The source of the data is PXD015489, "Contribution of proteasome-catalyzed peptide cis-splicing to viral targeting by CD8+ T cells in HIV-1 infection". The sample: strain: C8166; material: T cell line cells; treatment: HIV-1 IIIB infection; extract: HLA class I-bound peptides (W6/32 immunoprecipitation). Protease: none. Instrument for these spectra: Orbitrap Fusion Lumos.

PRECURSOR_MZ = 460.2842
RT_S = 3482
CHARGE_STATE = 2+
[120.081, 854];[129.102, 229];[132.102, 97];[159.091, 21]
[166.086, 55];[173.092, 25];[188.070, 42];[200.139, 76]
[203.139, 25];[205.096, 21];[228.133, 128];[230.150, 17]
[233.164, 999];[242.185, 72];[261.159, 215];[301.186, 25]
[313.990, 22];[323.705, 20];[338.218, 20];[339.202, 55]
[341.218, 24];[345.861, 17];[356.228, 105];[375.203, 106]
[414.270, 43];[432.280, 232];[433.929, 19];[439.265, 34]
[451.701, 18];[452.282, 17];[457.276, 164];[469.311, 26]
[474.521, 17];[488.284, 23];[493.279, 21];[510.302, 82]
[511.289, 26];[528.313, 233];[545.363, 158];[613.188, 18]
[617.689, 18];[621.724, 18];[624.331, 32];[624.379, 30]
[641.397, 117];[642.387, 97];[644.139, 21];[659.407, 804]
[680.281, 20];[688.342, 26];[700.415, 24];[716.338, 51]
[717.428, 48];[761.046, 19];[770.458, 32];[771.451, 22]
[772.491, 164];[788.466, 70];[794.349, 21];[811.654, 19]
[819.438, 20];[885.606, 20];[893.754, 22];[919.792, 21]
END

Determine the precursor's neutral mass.
Applying (m/z − 1.00728) × 2 yields 918.554 Da.

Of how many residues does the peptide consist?
8 amino acid residues.

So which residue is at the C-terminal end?
L/I (leucine or isoleucine).

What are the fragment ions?
132.102	y1
203.139	y2
432.280	y4
545.363	y5
659.407	y6
772.491	y7
261.159	b2
375.203	b3
488.284	b4
717.428	b6
788.466	b7
414.270	y4-H2O
641.397	y6-H2O
642.387	y6-NH3
770.458	b7-H2O
233.164	a2
173.092	int(TA)
200.139	int(LN-CO)
228.133	int(LN)
230.150	int(KT)
242.185	int(LK)
301.186	int(KTA)
341.218	int(LNL)
356.228	int(NLK)
457.276	int(NLKT)
469.311	int(LNLK)
120.081	immonium F

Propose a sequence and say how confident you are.
FLNLKTAL - 0.99

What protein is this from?
Kinetochore protein Nuf2 (NUF2, Q9BZD4), residues 423 to 430.